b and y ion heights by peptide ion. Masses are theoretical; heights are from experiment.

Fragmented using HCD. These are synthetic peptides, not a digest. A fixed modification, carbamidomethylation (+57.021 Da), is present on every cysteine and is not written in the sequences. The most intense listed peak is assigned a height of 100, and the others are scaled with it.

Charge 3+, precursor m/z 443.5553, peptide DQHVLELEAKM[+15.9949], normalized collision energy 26
```
166.053(13) [y1]
244.093(4) [b2]
247.618(3) [y4++]
294.148(25) [y2]
297.156(7) [b5++]
304.160(30) [y5++]
361.677(24) [b6++]
365.185(78) [y3]
381.152(29) [b3]
418.219(6) [b7++]
425.223(7) [y7++]
480.220(58) [b4]
482.740(2) [b8++]
494.228(100) [y4]
593.304(48) [b5]
607.312(59) [y5]
607.316(59) [y10++]
722.347(88) [b6]
736.355(15) [y6]
835.431(12) [b7]
```

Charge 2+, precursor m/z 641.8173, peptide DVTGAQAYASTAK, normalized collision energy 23
```
147.113(3) [y1]
215.103(47) [b2]
218.150(4) [y2]
316.150(24) [b3]
319.198(5) [y3]
320.669(1) [y6++]
373.172(7) [b4]
406.230(11) [y4]
420.217(4) [y8++]
444.209(18) [b5]
455.735(4) [y9++]
477.267(12) [y5]
484.246(1) [y10++]
534.770(100) [y11++]
572.267(5) [b6]
584.304(2) [y12++]
640.330(19) [y6]
643.305(6) [b7]
711.367(23) [y7]
806.368(2) [b8]
839.426(23) [y8]
877.405(1) [b9]
910.463(9) [y9]
964.437(1) [b10]
967.484(25) [y10]
1065.485(1) [b11]
1068.532(22) [y11]
1136.522(1) [b12]
```

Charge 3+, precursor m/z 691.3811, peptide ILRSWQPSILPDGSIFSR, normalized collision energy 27
```
175.119(1) [y1]
227.175(2) [b2]
383.277(2) [b3]
392.727(4) [b6++]
409.219(2) [y3]
439.722(68) [y8++]
441.253(2) [b7++]
484.769(10) [b8++]
496.264(10) [y9++]
522.303(1) [y4]
541.311(19) [b9++]
597.853(10) [b10++]
609.336(3) [y5]
644.848(4) [y12++]
656.388(2) [b5]
666.357(10) [y6]
781.384(12) [y7]
784.446(19) [b6]
878.437(100) [y8]
923.484(2) [y16++]
968.531(9) [b8]
991.521(9) [y9]
1081.615(25) [b9]
1104.605(3) [y10]
1194.699(21) [b10]
1288.690(1) [y12]
```

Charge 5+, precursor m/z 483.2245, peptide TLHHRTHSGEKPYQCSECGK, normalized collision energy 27
```
147.113(9) [y1]
204.134(21) [y2]
352.198(8) [b3]
364.165(100) [y3]
370.639(11) [y6++]
442.236(22) [b7++]
493.208(75) [y4]
515.595(11) [b13+++]
558.282(41) [b14+++]
578.784(42) [b10++]
580.240(69) [y5]
611.625(38) [b15+++]
640.636(24) [b16+++]
683.650(9) [b17+++]
740.270(33) [y6]
```

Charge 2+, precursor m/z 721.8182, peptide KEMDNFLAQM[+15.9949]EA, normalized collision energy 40
```
219.098(13) [y2]
258.145(19) [b2]
366.133(58) [y3]
389.185(20) [b3]
504.212(32) [b4]
618.255(48) [b5]
765.324(100) [b6]
878.408(55) [b7]
949.445(32) [b8]
1077.503(17) [b9]
```